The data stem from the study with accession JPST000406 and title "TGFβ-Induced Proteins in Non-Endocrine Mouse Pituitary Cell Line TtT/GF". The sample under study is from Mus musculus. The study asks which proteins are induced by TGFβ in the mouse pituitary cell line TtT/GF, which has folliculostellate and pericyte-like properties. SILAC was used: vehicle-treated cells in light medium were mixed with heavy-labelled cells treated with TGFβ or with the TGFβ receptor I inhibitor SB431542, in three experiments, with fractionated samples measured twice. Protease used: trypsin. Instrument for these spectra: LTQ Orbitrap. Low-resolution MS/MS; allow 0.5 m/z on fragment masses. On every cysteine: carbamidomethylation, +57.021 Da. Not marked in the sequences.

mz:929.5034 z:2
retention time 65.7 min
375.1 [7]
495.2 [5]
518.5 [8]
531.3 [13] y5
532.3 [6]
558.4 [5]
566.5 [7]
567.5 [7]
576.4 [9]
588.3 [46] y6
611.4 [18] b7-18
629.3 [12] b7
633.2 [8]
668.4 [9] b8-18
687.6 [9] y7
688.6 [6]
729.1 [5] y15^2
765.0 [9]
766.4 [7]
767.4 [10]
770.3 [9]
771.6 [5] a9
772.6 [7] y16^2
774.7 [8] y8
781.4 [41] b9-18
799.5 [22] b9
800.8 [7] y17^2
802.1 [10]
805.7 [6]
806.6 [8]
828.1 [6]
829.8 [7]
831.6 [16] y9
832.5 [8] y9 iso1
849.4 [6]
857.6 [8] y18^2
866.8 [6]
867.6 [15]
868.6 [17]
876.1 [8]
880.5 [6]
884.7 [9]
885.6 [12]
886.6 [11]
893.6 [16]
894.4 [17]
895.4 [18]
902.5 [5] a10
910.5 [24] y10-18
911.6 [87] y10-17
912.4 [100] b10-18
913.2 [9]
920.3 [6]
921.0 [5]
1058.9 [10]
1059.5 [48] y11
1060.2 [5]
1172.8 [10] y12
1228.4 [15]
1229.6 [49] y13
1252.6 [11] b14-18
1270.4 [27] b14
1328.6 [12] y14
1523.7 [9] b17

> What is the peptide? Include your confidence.
SGLGSQVGLMPGSVGPVGPR(+6)
Est. probability: 0.99

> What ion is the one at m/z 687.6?
m/z 687.6 is identified as y7, representing the last 7 residues (VGPVGPR), charge 1+.

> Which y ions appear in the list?
y5, y6, y7, y8, y9, y11, y12, y13, y14, y15, y16, y17 and y18.

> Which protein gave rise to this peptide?
Collagen alpha-2(V) chain (Col5a2, Q3U962), residues 200 to 219.